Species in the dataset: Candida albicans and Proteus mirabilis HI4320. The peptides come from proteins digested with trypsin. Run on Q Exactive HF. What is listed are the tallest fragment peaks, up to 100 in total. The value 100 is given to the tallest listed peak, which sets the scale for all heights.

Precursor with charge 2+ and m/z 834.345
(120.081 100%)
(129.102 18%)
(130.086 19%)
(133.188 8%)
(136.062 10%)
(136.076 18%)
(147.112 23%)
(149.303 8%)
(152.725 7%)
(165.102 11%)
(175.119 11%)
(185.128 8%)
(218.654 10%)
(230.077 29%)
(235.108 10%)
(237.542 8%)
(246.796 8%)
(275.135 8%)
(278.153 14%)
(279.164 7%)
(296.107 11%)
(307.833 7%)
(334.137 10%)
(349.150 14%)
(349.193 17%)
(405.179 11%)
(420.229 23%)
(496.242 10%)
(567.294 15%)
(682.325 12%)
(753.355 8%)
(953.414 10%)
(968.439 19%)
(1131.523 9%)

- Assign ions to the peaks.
  120.081 (imm(F)); 230.077 (b3+); 420.229 (y4+); 147.112 (y1+); 130.086 (y1-NH3+); 968.439 (y9+); 136.076 (imm(Y)); 129.102 (y1-H2O+); 349.193 (y3+); 567.294 (y5+); 278.153 (y2+); 682.325 (y6+); 405.179 (int ADFA); 334.137 (int ADF); 1131.523 (y10+); 753.355 (y7+)

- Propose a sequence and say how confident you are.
    GGDFC(+57.02)YSQADFAAMK | confident

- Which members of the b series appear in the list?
  b3.

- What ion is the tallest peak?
  That's imm(F) at m/z 120.081, in other words the immonium ion of phenylalanine.

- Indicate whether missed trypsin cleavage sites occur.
  None.